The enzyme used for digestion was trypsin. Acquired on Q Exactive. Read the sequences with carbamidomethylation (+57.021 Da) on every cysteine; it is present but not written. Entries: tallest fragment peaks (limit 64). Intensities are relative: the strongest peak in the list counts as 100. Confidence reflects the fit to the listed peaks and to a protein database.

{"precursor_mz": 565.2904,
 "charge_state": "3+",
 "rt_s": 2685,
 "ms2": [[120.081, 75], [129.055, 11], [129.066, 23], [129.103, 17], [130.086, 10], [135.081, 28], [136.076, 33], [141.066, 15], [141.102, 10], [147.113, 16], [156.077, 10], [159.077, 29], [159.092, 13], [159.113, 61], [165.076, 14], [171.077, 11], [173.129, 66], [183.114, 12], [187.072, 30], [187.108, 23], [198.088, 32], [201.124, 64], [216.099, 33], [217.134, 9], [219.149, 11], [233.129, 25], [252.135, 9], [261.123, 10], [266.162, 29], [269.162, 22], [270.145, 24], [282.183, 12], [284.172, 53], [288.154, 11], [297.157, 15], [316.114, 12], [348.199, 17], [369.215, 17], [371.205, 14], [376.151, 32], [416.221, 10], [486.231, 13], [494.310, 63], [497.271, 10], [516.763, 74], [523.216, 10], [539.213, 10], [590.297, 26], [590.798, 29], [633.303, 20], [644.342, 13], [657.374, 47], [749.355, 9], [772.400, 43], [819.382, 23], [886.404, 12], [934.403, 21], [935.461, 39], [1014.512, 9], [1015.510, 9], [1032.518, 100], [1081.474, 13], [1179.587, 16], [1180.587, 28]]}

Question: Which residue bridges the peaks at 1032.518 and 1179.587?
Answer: Subtraction gives 147.069, which matches the residue mass of phenylalanine (F) (147.068).

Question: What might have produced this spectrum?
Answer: GASVTVFPYDYPIHK (confidence 99%)

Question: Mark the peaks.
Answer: 147.113 y1 | 284.172 y2 | 494.310 y4 | 657.374 y5 | 772.400 y6 | 935.461 y7 | 1032.518 y8 | 516.763 y8++ | 1179.587 y9 | 590.297 y9++ | 129.066 b2 | 216.099 b3 | 129.103 y1-H2O | 130.086 y1-NH3 | 266.162 y2-H2O | 1014.512 y8-H2O | 198.088 b3-H2O | 297.157 b4-H2O | 497.271 b6-H2O | 644.342 b7-H2O | 141.066 internal-AS-H2O | 159.077 internal-AS | 159.113 internal-SV-CO | 173.129 internal-VT-CO | 183.114 internal-VT-H2O | 187.108 internal-SV | 201.124 internal-VT | 233.129 internal-PY-CO | 261.123 internal-PY | 270.145 internal-SVT-H2O | 288.154 internal-SVT | 376.151 internal-PYD | 539.213 internal-PYDY | 749.355 internal-PYDYPI | 120.081 imm. F | 136.076 imm. Y | 590.798 y9++ isotope | 1015.510 y8-H2O isotope

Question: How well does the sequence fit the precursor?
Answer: Taking 565.2910 as the calculated m/z, the error equals -1.1 ppm.